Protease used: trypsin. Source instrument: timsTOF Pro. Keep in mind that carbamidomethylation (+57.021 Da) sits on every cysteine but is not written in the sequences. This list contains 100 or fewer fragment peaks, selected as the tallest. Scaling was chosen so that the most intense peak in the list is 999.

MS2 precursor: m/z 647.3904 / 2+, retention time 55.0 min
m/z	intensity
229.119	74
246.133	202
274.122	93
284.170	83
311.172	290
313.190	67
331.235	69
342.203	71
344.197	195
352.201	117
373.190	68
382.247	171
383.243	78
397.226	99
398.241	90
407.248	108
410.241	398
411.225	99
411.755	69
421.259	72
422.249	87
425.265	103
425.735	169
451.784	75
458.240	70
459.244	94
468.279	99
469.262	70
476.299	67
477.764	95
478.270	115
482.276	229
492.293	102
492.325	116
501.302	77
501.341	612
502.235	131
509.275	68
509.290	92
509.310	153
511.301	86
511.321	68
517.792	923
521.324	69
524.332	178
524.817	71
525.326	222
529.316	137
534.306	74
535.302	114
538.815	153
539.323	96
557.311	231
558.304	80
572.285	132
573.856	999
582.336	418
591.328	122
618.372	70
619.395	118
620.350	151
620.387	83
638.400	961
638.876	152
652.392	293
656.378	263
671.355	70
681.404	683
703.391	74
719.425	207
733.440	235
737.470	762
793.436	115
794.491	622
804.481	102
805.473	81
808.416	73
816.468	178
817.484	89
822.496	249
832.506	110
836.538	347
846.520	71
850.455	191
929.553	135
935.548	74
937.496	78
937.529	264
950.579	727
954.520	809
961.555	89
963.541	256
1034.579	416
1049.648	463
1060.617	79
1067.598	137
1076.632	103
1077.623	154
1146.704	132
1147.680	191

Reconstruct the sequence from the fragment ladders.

In neutral form, the 2+ precursor at m/z 647.3904 has a mass of 1292.766 Da.

Here is the y series, read from the C-terminus and starting from water plus a proton (19.018):
y ion 331.235: +312.217 = maybe R + R
y ion 501.341: +170.106 = perhaps A + V, or G + L/I (order unknown)
y ion 638.400: +137.059 = H
y ion 737.470: +99.070 = V
y ion 836.538: +99.068 = V
y ion 950.579: +114.041 = N
y ion 1049.648: +99.069 = V
y ion 1146.704: +97.056 = P
Step from the last y ion to MH+: 147.07 = F

b series from the N-terminal end, starting value H+ (1.007):
b ion 344.197: +343.190 = a gap, not read here
b ion 458.240: +114.043 = N
b ion 557.311: +99.071 = V
b ion 656.378: +99.067 = V
b ion 793.436: +137.058 = H
b ion 850.455: +57.019 = G
b ion 963.541: +113.086 = L/I
b ion 1076.632: +113.091 = L/I
The gap from the last b ion to the whole peptide (MH+, less water) is 199.13, which corresponds to perhaps A + K (order unknown)

From these steps alone: FPVNVVHGLL{199.13}. Each L may be isoleucine.

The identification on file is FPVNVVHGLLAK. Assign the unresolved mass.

199.13 Da is AK, whose residues add up to 199.132.
Total: 1292.760 Da calculated, 1292.766 Da from the precursor.

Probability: 99%
Identified fragments:
- y3, 331.235
- y5, 501.341
- y6, 638.400
- y7, 737.470
- y8, 836.538
- y9, 950.579
- y10, 1049.648
- y10²⁺, 525.326
- y11, 1146.704
- y11²⁺, 573.856
- b3, 344.197
- b4, 458.240
- b5, 557.311
- b6, 656.378
- b7, 793.436
- b7²⁺, 397.226
- b8, 850.455
- b8²⁺, 425.735
- b9, 963.541
- b9²⁺, 482.276
- b10, 1076.632
- b10²⁺, 538.815
- a5, 529.316
- a9, 935.548
- prec-NH3²⁺, 638.876
- int PVN, 311.172
- int VNV, 313.190
- int PVNV, 410.241
- int HGLL, 421.259
- int PVNVV, 509.310
Looks chimeric with: DLICIVAQVHK (2+, m/z 648.36): b2 229.119, y2 284.170, b3 342.203, y3 383.243, b4 502.235, y4 511.301, y5 582.336, y6 681.404, y7 794.491, y8 954.520